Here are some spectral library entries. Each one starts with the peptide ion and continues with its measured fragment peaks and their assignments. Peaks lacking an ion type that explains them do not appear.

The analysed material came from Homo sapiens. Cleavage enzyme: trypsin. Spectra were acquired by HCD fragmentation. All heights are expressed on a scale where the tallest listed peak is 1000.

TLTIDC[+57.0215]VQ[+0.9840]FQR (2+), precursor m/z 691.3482
101.072[75] (Imm-Q)
120.082[72] (Imm-F)
133.044[78] (Imm-C(cam))
175.120[91] (y1)
187.145[1000] (a2)
197.130[61] (b2-H2O)
215.140[418] (b2)
276.066[40] (DC[+57.0215] internal)
298.177[181] (b3-H2O)
303.179[44] (y2)
316.188[152] (b3)
330.167[42] (TID internal)
450.248[99] (y3)
579.292[133] (y4)
678.359[82] (y5)
838.391[195] (y6)
953.419[400] (y7)
1066.503[155] (y8)
1167.552[223] (y9)
Assignment confidence: 99%

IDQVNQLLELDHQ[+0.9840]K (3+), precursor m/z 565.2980
110.072[99] (Imm-H)
201.124[270] (a2)
229.118[331] (b2)
243.109[244] (NQ internal)
244.093[636] (DQ internal)
258.145[94] (y2-H2O)
267.109[113] (HQ[+0.9840] internal)
342.178[238] (QVN internal)
343.160[147] (DQV internal)
356.190[122] (NQL internal)
357.176[298] (b3)
413.215[435] (y3)
456.245[114] (b4)
495.219[98] (ELDH internal)
528.242[299] (y4)
554.292[105] (y9-NH3++)
570.291[108] (b5)
619.824[139] (y10++)
641.326[476] (y5)
669.356[111] (y11++)
669.856[113] (y11++ M+1)
681.323[167] (b6-NH3)
698.347[342] (b6)
724.378[158] (y12-H2O++)
724.880[198] (y12-NH3++)
752.358[244] (y6-H2O)
770.369[830] (y6)
790.897[177] (y13++)
883.453[1000] (y7)
996.537[418] (y8)
1238.641[328] (y10)
Assignment confidence: 99%